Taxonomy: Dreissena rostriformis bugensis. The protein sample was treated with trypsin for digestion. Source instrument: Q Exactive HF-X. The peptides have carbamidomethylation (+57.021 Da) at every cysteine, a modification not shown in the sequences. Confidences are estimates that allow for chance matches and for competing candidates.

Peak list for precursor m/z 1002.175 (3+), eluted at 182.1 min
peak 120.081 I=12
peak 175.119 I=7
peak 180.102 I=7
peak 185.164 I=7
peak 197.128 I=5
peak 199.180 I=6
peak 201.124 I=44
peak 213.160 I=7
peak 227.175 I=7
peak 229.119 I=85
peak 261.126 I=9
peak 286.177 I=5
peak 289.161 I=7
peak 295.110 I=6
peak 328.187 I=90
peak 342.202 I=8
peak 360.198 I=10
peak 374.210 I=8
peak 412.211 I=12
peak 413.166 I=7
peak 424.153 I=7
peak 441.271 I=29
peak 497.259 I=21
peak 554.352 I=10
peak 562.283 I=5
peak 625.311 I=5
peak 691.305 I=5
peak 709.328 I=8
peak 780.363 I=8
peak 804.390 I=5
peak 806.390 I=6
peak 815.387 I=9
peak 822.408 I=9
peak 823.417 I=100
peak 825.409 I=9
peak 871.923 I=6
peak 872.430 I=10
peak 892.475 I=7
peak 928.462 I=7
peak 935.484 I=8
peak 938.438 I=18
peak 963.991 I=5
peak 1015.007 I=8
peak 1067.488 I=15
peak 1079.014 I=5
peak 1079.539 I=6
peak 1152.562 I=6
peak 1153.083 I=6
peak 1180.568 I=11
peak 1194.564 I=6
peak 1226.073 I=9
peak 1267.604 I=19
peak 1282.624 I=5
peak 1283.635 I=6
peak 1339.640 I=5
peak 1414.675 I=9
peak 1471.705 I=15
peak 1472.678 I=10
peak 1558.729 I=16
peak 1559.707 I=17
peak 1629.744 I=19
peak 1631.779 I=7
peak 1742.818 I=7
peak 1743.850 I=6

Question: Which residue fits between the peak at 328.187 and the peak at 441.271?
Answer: The residue mass of leucine or isoleucine (L/I) is 113.084, which matches the gap of 113.084.

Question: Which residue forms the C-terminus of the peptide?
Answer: Arginine, i.e. R.

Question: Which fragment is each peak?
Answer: 120.081 is imm. F, 175.119 is y1, 185.164 is int(LV-CO), 199.180 is int(LL-CO), 201.124 is a2, 213.160 is int(LV), 227.175 is int(LL), 229.119 is b2, 261.126 is int(LM(ox)), 286.177 is int(TAL), 289.161 is y2, 295.110 is int(M(ox)F), 328.187 is b3, 360.198 is y3, 374.210 is int(LLM(ox)), 412.211 is y7++, 424.153 is int(M(ox)FE), 441.271 is b4, 497.259 is y4, 554.352 is b5, 625.311 is y5, 709.328 is y6-NH3, 806.390 is y7-NH3, 815.387 is y15++, 823.417 is y7, 871.923 is y16++, 872.430 is y16++ isotope, 928.462 is y17++, 938.438 is y8, 963.991 is y18++, 1067.488 is y9, 1079.014 is y20++, 1152.562 is y21++, 1180.568 is y10, 1226.073 is y22++, 1267.604 is y11, 1282.624 is y23++, 1414.675 is y12, 1471.705 is y13, 1558.729 is y14, 1629.744 is y15, 1742.818 is y16

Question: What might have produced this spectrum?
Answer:
1) DLVLLM(ox)FETALLASGFSLEDPTQHANR: high

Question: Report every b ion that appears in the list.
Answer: b2, b3, b4 and b5.